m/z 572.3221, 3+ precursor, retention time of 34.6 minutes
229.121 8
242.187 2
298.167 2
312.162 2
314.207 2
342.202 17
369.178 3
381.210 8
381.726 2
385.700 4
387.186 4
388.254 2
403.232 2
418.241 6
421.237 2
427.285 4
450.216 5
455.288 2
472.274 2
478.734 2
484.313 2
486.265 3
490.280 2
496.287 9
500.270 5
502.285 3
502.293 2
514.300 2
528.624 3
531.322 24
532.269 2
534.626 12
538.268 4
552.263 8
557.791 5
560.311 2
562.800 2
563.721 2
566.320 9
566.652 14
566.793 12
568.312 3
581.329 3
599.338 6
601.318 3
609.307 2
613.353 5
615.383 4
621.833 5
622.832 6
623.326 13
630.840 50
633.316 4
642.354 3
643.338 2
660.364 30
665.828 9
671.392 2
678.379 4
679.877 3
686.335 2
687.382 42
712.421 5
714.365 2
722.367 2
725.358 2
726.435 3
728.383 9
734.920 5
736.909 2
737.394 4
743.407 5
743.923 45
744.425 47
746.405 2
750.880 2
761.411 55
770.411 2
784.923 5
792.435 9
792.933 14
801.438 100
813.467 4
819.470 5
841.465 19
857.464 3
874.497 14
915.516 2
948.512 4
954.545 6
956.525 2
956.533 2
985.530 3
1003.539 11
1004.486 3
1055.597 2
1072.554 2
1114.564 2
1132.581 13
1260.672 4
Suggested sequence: IDLIKEELTEIRDK
Probability correct: 99%
Could also be: none
Elemental formula: C75H131N19O26
Theoretical neutral mass: 1713.9513 Da
Error: -4.0 ppm
Matched intensity: 79%
Cleavages seen: 12 of 13
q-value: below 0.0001
Order not fixed by the main ion series: R12-D13
Peak annotations:
- y13++, 801.438
- y6, 761.411
- y10++, 630.840
- y12++ iso1, 744.425
- y12++, 743.923
- y11++, 687.382
- y5, 660.364
- y4, 531.322
- b7, 841.465
- b3, 342.202
- y13-NH3++, 792.933
- y7, 874.497
- precursor-NH3+++, 566.652
- y9, 1132.581
- y13+++, 534.626
- y9++, 566.793
- y8, 1003.539
- y13-H2O++, 792.435
- precursor-H2O+++, 566.320
- y12+++, 496.287
- y6++, 381.210
- b2, 229.121
- y3, 418.241
- b8, 954.545
- y10-H2O++, 621.833
- y9-H2O++, 557.791
- int. IKEE, 500.270
- b6, 712.421
- y6-H2O, 743.407
- b13++, 784.923
- y12-H2O++, 734.920
- y11-H2O++, 678.379
- a7, 813.467
- int. KEE, 387.186
- y10, 1260.672
- y7-NH3, 857.464
- y5-H2O, 642.354
- y8-H2O, 985.530
- int. KEE-H2O, 369.178
- y9-H2O, 1114.564
- b4, 455.288
- y4-NH3, 514.300
- b7++, 421.237
- b9, 1055.597
- a3, 314.207
- int. LIKE, 484.313
- int. IK, 242.187
- y5-NH3, 643.338

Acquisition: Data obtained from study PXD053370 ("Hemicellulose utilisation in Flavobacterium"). The sample was taken from Flavobacterium sp. F52. Conditions of this sample: strain: DSM2064 (UW101); material: whole cells; medium: minimal A medium with glucose. The digest was prepared with trypsin. Spectra were acquired on Orbitrap Fusion.